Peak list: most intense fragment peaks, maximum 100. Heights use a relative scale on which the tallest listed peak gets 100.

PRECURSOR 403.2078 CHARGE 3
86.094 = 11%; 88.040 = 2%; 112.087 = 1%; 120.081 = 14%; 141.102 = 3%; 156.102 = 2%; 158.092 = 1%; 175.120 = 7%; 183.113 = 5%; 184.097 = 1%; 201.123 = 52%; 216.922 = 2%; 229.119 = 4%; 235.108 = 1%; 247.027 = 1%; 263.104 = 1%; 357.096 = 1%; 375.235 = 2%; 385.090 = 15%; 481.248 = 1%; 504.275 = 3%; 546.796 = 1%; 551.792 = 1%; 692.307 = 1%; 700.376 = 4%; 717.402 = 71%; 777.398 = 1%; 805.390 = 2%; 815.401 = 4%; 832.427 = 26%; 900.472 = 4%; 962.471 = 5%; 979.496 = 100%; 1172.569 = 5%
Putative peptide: DLFDGRESLR
Probability: 0.99
Mods: none
Calculated mass: 1206.5993 Da
Precursor error: +1.9 ppm
Bond coverage: 7 of 9
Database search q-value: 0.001
Protein match: Lysosomal thioesterase PPT2 (PPT2, Q9UMR5)
Annotated peaks:
86.094: L/I immonium
88.040: a(1)
112.087: R-NH3 immonium
120.081: F immonium
158.092: y(1)-NH3
175.120: y(1)
201.123: a(2)
229.119: b(2)
235.108: int FD-CO
263.104: int FD
375.235: y(3)
481.248: y(8)-H2O²⁺
504.275: y(4)
546.796: y(9)²⁺
700.376: y(6)-NH3
717.402: y(6)
815.401: y(7)-NH3
832.427: y(7)
962.471: y(8)-NH3
979.496: y(8)

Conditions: The sample was taken from Homo sapiens. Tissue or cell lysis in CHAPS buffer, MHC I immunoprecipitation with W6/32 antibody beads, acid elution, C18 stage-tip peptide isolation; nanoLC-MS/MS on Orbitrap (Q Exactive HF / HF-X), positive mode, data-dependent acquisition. Protease: none.